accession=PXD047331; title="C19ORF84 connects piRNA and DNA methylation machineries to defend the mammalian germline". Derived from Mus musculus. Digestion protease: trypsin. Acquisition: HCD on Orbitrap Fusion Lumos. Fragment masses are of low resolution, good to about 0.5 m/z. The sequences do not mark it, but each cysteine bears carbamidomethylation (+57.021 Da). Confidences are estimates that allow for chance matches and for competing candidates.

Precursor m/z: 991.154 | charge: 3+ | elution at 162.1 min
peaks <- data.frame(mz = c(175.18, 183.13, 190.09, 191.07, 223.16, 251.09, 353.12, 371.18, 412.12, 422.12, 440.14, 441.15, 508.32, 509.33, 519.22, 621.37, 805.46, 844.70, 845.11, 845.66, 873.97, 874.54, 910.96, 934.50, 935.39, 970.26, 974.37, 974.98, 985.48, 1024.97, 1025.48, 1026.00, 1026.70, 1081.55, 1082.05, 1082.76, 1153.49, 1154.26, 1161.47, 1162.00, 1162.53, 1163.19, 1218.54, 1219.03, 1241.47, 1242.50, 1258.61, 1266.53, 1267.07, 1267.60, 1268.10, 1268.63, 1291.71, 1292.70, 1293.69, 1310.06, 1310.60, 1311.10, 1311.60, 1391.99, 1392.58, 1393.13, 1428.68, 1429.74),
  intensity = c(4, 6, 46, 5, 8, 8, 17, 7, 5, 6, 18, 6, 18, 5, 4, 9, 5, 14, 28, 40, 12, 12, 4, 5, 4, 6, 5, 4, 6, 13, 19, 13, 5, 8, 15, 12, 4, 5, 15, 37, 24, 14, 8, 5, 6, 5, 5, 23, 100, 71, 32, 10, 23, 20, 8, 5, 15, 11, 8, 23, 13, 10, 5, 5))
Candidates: {"[Acetyl]-M[Oxidation]YSPICLTQDEFHPFIEALLPHVR": "70%", "[Acetyl]-M[Oxidation]YSPLCLTQDEFHPFIEALLPHVR": "30%"}
Marked peaks for the leading candidate: 1267.07 y21++; 1267.60 b10; 190.09 b1; 1162.00 y19++; 845.11 y21+++; 1391.99 y23++; 1291.71 y11; 1292.70 y11 iso1; 1025.48 y17++; 440.14 b3; 508.32 y4; 353.12 b2; 1310.60 y22++; 1082.05 y18++; 873.97 y22+++; 621.37 y5; 1218.54 y20++; 422.12 b3-H2O; 985.48 precursor-H2O+++; 441.15 b3 iso1; 974.37 y16++; 934.50 y8; 412.12 a3; 509.33 y4 iso1; 1428.68 y12; 805.46 y7; 1429.74 y12 iso1; 910.96 y15++; 175.18 y1; 935.39 y8 iso1; 519.22 b4-H2O